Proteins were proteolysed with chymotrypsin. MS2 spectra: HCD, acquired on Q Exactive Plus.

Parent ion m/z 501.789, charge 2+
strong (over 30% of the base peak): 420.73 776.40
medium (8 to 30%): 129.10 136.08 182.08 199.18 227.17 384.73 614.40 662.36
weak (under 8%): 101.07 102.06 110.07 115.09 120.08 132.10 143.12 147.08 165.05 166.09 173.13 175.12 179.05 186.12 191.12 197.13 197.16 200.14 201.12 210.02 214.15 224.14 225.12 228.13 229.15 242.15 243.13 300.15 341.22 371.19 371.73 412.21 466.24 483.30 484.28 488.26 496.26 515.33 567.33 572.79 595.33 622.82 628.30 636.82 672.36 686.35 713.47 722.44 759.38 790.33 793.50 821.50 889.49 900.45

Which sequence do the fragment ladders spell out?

Precursor (2+) at m/z 501.789: neutral mass 1001.563 Da.

We read the y series from the C-terminus, starting from water plus a proton (19.018):
y1 182.08: +163.06 = Y
y(n) 662.36: +480.28 = a gap, not read here
y(n) 776.40: +114.04 = N
y(n) 889.49: +113.09 = L/I
Gap from the last y ion to MH+: 113.08 = L/I

Reading from the N-terminal end, the b series starts at a proton (1.007):
b2 227.17: +226.16 = maybe L/I + L/I
b3 341.22: +114.05 = N
b(n) 722.44: +381.22 = a gap, not read here
b(n) 821.50: +99.06 = V
The gap from the last b ion to the whole peptide (MH+, less water) is 163.06, which corresponds to Y

Sequence with mass gaps: LLN{381.22}VY. L is written for L/I.

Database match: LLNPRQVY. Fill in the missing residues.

PRQ accounts for the 381.22 gap (calc. 381.212).
Its calculated mass is 1001.566 Da, and the precursor gives 1001.563.

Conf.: 0.99
Peak assignments: y6 776.40; a2 199.18; y5 662.36; b2 227.17; immonium Y 136.08; y1 182.08; y7 889.49; y6-NH3 759.38; b3 341.22; b6 722.44; b7 821.50; int NPRQ 496.26; immonium Q 101.07; a7 793.50